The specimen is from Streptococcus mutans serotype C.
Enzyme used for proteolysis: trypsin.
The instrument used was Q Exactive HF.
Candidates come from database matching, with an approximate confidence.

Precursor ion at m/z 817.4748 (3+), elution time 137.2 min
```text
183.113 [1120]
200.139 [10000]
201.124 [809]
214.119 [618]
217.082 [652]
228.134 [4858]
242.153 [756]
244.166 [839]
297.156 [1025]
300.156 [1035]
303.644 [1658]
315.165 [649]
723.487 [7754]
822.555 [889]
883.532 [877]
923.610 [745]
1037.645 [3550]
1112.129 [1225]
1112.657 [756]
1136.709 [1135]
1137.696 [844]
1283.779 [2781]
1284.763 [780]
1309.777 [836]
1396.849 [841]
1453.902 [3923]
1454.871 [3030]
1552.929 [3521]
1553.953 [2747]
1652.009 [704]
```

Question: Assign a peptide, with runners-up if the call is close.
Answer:
- NLSELQNVVGLFVNTVPIRIPK - very strong

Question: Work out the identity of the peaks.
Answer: 200.139 (a(2)), 723.487 (y(6)), 228.134 (b(2)), 1453.902 (y(13)), 1037.645 (y(9)), 1552.929 (y(14)), 1283.779 (y(11)), 1112.129 (y(20)++), 1136.709 (y(10)), 183.113 (LS-H2O internal), 297.156 (b(3)-H2O), 822.555 (y(7)), 883.532 (y(16)++), 1396.849 (y(12)), 244.166 (y(2)), 201.124 (LS internal), 923.610 (y(8)), 1652.009 (y(15)), 217.082 (SE internal), 315.165 (b(3)), 214.119 (NV internal)

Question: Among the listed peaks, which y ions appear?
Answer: y2, y6, y7, y8, y9, y10, y11, y12, y13, y14, y15, y16 and y20.

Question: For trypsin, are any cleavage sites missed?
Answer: Yes: after R19 (1 in all).

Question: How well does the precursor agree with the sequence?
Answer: Computed m/z 817.4758, giving -1.3 ppm error.

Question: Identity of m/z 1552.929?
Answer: The ion at m/z 1552.929 is y(14), corresponding to the last 14 residues (VGLFVNTVPIRIPK), charge 1+.